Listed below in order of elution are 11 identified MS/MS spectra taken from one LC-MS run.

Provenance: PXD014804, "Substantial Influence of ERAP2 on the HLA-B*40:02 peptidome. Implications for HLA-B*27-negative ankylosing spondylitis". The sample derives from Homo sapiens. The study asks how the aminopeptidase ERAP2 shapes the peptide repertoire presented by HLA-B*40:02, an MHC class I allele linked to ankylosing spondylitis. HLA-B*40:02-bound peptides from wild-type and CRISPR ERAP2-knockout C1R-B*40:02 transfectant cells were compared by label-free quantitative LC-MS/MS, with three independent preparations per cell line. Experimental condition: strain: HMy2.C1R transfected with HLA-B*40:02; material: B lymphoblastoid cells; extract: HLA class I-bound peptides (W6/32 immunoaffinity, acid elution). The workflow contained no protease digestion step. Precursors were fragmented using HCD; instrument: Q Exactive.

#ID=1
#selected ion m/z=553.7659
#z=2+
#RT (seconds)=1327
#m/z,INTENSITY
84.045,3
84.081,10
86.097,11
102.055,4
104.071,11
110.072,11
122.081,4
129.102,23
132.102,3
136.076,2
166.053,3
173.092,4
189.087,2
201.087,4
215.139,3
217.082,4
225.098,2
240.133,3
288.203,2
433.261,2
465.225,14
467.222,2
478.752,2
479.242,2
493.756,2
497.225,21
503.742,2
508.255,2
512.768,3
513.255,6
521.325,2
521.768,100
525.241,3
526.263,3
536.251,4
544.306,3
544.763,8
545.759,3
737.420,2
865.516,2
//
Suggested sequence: REEQM[+15.9949]ERL - strong
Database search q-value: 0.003
Peak annotations: 84.05 imm. E-H2O | 86.10 imm. L/I | 102.06 imm. E | 132.10 y1+ | 288.20 y2+ | 521.77 prec-CH4SO++ | 525.24 b4-H2O+ | 544.76 prec-H2O++

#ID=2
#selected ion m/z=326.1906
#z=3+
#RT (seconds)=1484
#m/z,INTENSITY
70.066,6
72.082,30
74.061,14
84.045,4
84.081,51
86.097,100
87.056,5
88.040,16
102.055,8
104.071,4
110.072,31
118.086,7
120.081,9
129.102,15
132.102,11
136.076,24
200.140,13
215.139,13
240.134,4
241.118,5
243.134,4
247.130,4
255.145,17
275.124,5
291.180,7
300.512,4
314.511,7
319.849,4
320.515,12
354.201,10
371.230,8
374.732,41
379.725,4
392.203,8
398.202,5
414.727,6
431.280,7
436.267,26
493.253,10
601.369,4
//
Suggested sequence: KELLTHHV - very strong
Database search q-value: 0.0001
Peak annotations: 72.08 imm. V | 74.06 imm. T | 84.05 imm. E-H2O | 84.08 imm. K-NH3 | 86.10 imm. L/I | 102.06 imm. E | 110.07 imm. H | 118.09 y1+ | 215.14 int(LT) | 240.13 b2-H2O+ | 241.12 b2-NH3+ | 243.13 int(EL) | 247.13 y4++ | 255.15 y2+ | 275.12 int(HH) | 320.52 prec-NH3+++ | 354.20 b3-NH3+ | 371.23 b3+ | 392.20 y3+ | 493.25 y4+

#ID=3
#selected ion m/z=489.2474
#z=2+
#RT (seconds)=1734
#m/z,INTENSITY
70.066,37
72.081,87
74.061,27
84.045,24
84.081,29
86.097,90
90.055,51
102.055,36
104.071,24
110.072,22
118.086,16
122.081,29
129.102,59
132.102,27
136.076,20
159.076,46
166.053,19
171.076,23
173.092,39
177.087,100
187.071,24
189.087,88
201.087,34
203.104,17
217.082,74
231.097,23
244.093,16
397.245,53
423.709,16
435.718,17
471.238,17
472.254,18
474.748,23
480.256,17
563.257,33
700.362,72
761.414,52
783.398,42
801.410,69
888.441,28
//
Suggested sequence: SEVRVETSA - very strong
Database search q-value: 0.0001
Peak annotations: 72.08 imm. V | 74.06 imm. T | 84.05 imm. E-H2O | 90.06 y1+ | 102.06 imm. E | 159.08 y2-H2O+ | 177.09 y2+ | 189.09 a2+ | 203.10 int(ET-CO) | 217.08 b2+ | 231.10 int(ET) | 435.72 b8-H2O++ | 472.25 b4+ | 700.36 b6+ | 761.41 y7+ | 783.40 b7-H2O+ | 801.41 b7+ | 888.44 b8+

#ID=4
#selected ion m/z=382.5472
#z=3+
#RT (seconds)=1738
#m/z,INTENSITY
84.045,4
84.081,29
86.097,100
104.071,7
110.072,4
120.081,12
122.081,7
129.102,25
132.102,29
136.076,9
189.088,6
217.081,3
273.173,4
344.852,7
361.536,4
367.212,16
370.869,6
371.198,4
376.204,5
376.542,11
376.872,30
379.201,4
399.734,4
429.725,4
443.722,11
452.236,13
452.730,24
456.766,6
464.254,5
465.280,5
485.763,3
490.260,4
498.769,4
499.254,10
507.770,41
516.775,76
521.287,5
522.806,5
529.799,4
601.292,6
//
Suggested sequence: SERIDREKL - very strong
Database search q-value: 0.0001
Peak annotations: 84.05 imm. E-H2O | 84.08 imm. K-NH3 | 86.10 imm. L/I | 132.10 y1+ | 189.09 a2+ | 217.08 b2+ | 273.17 y4++ | 376.54 prec-H2O+++ | 376.87 prec-NH3+++ | 379.20 b6++ | 443.72 b7++ | 456.77 y7-NH3++ | 465.28 y7++ | 498.77 b8-H2O++ | 499.25 b8-NH3++ | 507.77 b8++ | 521.29 y8-NH3++ | 529.80 y8++ | 601.29 b5+

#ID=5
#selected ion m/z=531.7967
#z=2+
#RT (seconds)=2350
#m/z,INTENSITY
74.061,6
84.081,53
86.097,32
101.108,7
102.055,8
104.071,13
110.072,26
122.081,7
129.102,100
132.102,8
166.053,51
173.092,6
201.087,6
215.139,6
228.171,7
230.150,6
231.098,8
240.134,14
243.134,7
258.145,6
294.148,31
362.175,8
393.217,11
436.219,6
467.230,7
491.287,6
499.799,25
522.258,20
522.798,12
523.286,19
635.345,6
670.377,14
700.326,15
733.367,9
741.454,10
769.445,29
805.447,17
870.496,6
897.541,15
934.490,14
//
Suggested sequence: KEGLEIVKM[+15.9949] - very strong
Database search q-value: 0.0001
Peak annotations: 84.08 imm. K-NH3 | 86.10 imm. L/I | 101.11 a1+ | 102.06 imm. E | 166.05 y1+ | 215.14 int(LE-CO) | 228.17 int(VK) | 230.15 a2+ | 240.13 b2-H2O+ | 243.13 int(LE) | 258.15 b2+ | 294.15 y2+ | 393.22 y3+ | 499.80 prec-CH4SO++ | 523.29 prec-NH3++ | 635.35 y5+ | 670.38 b6+ | 741.45 a7+ | 769.45 b7+ | 805.45 y7+ | 870.50 y8-CH4SO+ | 897.54 b8+ | 934.49 y8+

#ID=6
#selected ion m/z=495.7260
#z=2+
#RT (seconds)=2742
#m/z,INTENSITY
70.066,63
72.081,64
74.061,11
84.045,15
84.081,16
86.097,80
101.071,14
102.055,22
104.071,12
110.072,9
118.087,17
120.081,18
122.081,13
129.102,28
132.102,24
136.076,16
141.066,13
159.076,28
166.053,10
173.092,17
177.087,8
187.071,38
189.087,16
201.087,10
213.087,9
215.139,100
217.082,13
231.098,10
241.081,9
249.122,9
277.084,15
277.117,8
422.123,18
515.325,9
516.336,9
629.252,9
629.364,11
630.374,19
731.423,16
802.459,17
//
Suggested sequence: EELQM[+15.9949]EPV - strong
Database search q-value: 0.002
Peak annotations: 70.07 imm. P | 72.08 imm. V | 84.05 imm. E-H2O | 86.10 imm. L/I | 101.07 imm. Q | 102.06 a1+ | 118.09 y1+ | 215.14 y2+ | 231.10 a2+ | 241.08 b2-H2O+ | 277.08 int(M[+15.9949]E) | 629.25 b5-H2O+

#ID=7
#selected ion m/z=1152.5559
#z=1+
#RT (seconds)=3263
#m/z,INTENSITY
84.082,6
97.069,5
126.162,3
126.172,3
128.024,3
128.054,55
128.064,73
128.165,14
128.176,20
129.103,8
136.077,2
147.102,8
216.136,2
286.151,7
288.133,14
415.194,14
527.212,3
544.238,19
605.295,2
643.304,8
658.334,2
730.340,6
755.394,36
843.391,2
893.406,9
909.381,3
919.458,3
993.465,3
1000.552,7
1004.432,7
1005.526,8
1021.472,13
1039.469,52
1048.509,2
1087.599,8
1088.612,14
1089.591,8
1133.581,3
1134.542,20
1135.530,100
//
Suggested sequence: REEEVSYQL - very strong
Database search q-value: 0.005
Peak annotations: 136.08 imm. Y | 286.15 b2+ | 415.19 b3+ | 527.21 b4-NH3+ | 544.24 b4+ | 643.30 b5+ | 730.34 b6+ | 893.41 b7+ | 993.47 a8+ | 1004.43 b8-NH3+ | 1021.47 b8+ | 1134.54 prec-H2O+ | 1135.53 prec-NH3+

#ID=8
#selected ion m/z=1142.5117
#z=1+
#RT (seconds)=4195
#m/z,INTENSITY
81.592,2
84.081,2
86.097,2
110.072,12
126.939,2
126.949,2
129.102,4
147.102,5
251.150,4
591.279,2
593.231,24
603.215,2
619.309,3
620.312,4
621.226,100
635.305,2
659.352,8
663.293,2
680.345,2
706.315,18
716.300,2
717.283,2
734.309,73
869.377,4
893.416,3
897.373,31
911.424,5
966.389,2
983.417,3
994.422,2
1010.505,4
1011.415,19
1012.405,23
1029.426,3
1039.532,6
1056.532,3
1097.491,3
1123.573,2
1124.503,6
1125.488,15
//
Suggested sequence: [-17.0265]-QENEHIYNL - very strong
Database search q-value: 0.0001
Peak annotations: 86.10 imm. L/I | 110.07 imm. H | 251.15 int(HI) | 593.23 a5+ | 603.22 b5-H2O+ | 621.23 b5+ | 659.35 y5+ | 706.32 a6+ | 716.30 b6-H2O+ | 717.28 b6-NH3+ | 734.31 b6+ | 869.38 a7+ | 897.37 b7+ | 983.42 a8+ | 1011.42 b8+ | 1124.50 prec-H2O+ | 1125.49 prec-NH3+

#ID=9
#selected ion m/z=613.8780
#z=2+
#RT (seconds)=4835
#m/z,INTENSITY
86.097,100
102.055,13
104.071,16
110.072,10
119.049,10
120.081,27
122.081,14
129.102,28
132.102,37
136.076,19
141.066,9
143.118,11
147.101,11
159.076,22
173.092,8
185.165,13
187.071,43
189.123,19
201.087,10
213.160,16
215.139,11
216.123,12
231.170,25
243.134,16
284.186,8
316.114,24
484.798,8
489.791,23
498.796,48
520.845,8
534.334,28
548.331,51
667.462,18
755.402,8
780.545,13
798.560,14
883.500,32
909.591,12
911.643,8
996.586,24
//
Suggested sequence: GEELGRLKLVL - very strong
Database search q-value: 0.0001
Peak annotations: 86.10 imm. L/I | 102.06 imm. E | 132.10 y1+ | 159.08 a2+ | 187.07 b2+ | 213.16 y2-H2O+ | 215.14 int(EL-CO) | 231.17 y2+ | 243.13 int(EL) | 316.11 b3+ | 489.79 b9-H2O++ | 498.80 b9++ | 520.85 y9++ | 548.33 b10++ | 755.40 b7+ | 798.56 y7+ | 883.50 b8+ | 911.64 y8+ | 996.59 b9+

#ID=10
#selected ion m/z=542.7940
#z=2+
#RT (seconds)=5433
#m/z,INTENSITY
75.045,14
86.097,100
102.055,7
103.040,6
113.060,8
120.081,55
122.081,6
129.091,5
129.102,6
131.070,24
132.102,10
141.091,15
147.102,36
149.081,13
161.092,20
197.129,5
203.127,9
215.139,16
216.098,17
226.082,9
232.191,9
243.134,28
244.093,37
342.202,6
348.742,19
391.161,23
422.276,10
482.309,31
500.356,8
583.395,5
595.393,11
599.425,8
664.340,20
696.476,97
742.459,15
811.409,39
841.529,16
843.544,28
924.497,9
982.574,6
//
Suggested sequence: HENILGFIAA - strong
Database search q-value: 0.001
Peak annotations: 86.10 imm. L/I | 102.06 imm. E | 120.08 imm. F | 161.09 y2+ | 664.34 b6+ | 811.41 b7+ | 924.50 b8+
Probable second peptide in the scan: IEVFLPPRL, charge 2, m/z 542.33; its peaks: 132.10 y1+ | 243.13 b2+ | 342.20 b3+ | 482.31 y4+ | 595.39 y5+ | 742.46 y6+ | 841.53 y7+

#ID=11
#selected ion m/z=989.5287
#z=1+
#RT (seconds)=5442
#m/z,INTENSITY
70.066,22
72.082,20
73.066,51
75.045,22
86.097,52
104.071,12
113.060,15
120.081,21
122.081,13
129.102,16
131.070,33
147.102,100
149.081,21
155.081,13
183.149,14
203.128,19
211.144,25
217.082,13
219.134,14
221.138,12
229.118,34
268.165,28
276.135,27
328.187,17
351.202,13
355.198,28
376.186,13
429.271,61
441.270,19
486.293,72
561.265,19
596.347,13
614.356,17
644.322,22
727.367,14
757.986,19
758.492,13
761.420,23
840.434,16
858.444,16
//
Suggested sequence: VEFQGPLSI - very strong
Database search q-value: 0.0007
Peak annotations: 70.07 imm. P | 72.08 imm. V | 86.10 imm. L/I | 120.08 imm. F | 155.08 int(GP) | 183.15 int(PL-CO) | 211.14 int(PL) | 219.13 y2+ | 229.12 b2+ | 268.17 int(GPL) | 276.14 int(FQ) | 355.20 int(GPLS) | 376.19 b3+ | 429.27 y4+ | 486.29 y5+ | 561.27 b5+ | 596.35 y6-H2O+ | 614.36 y6+ | 761.42 y7+ | 840.43 b8-H2O+ | 858.44 b8+